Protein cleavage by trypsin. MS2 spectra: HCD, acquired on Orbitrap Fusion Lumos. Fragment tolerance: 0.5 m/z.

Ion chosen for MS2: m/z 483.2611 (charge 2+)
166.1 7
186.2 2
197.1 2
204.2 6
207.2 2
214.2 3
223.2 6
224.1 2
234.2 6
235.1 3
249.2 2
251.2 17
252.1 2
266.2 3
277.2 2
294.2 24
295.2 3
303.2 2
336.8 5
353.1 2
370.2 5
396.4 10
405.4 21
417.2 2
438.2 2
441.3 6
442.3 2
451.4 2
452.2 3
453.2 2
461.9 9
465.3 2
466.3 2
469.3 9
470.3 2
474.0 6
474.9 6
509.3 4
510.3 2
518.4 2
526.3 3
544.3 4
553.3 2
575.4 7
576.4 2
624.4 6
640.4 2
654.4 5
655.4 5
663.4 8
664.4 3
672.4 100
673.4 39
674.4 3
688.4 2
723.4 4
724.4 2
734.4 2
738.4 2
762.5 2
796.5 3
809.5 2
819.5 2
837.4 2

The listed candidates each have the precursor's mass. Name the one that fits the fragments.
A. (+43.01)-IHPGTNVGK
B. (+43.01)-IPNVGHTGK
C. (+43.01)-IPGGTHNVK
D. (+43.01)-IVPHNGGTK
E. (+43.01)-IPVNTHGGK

(+43.01)-IHPGTNVGK, option A. Matches (b and y ions) = 14 for A, 6 for B, 7 for C, 4 for D and 6 for E.

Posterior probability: 85%
Assignments: 672.4 (y7) | 673.4 (y7 isotope) | 294.2 (b2) | 405.4 (y8 2+) | 396.4 (y8-H2O 2+) | 663.4 (b6) | 575.4 (y6) | 204.2 (y2) | 654.4 (y7-H2O) | 336.8 (y7 2+) | 664.4 (b6 isotope) | 266.2 (a2) | 518.4 (y5) | 186.2 (y2-H2O) | 819.5 (b8) | 762.5 (b7) | 417.2 (y4) | 576.4 (y6 isotope) | 303.2 (y3)